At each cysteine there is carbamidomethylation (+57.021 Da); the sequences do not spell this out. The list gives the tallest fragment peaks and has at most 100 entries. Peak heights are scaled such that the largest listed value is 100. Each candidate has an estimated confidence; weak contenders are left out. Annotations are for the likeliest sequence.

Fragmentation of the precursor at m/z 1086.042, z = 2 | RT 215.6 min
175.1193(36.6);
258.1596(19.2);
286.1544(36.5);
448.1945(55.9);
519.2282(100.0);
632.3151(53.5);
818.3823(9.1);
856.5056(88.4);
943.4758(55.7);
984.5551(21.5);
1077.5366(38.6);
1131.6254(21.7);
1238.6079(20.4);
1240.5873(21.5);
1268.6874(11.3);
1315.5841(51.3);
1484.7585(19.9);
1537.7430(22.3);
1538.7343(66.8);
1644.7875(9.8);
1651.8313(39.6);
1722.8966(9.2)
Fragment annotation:
- y7, 856.5056
- y15(2+), 943.4758
- b10, 1315.5841
- parent-NH3(2+), 1077.5366
- y1, 175.1193
- b2, 286.1544
- y9, 1131.6254
- y8, 984.5551
- y12, 1484.7585
- a2, 258.1596
- y10, 1268.6874
- y13, 1644.7875
Proposed peptide: WVIQCSEHFQPLLNLMR (probable)
Molecular formula: C98H151N27O25S2
Matched intensity: 51%
Cleavages seen: 8 of 16
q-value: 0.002
Precursor neutral mass: 2170.069 Da
Stretches of unproven order: W1-V2, I3-Q4, S6-E7, P11-M16

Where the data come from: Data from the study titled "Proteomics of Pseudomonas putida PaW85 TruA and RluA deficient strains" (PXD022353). Species sampled: Pseudomonas putida KT2440. Sample conditions: strain: PaW85 (KT2440 isogenic); material: whole cells; genotype: wild type; medium: M9 glucose + casamino acids; time: mid-log phase. Digestion enzyme: trypsin. Acquired on LTQ Orbitrap XL.